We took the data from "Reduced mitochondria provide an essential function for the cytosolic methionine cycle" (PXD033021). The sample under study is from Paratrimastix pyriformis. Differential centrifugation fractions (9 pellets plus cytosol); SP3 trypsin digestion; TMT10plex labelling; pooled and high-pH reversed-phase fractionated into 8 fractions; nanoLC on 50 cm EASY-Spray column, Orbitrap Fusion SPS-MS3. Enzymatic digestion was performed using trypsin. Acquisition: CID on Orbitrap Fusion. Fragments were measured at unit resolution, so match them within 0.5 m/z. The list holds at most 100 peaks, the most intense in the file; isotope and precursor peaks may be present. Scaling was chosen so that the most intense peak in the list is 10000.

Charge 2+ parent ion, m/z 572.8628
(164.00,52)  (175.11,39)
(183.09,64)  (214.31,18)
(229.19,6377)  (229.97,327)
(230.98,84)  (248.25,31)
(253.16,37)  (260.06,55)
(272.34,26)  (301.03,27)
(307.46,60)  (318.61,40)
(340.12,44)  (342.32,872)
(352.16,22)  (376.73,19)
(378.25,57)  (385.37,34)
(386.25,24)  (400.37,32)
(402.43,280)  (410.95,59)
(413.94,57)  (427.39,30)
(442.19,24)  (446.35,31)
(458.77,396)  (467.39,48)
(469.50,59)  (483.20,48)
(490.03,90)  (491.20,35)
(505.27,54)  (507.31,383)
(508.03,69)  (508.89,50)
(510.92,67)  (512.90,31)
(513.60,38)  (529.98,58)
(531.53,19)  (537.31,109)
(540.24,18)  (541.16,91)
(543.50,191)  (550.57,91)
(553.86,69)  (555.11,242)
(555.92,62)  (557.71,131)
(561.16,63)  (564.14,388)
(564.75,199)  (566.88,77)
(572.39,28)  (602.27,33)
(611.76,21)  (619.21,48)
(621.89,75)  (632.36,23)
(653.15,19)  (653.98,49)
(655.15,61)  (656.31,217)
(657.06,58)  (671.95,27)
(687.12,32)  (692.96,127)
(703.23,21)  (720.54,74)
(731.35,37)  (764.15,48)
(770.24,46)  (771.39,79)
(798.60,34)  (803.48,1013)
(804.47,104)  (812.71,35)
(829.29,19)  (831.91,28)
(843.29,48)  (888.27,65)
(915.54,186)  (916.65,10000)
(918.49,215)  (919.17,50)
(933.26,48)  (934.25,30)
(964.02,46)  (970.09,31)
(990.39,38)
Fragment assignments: 229.19: y(2); 342.32: y(3); 564.14: parent-H2O^2+; 656.31: b(4); 803.48: b(5); 804.47: b(5) isotope; 916.65: b(6)
Peptide call: (tmt)-ALELFLPI
Reliability: 0.99
PTMs: a TMT 6/10/11-plex tag on the N-terminus
Precursor mass error: +0.4 ppm
Intensity explained: 76%
Source protein: Narbonolide/10-deoxymethynolide synthase PikA1 (PAPYR_8948, A0ABQ8U9J5)
Termini: one end was not made by the enzyme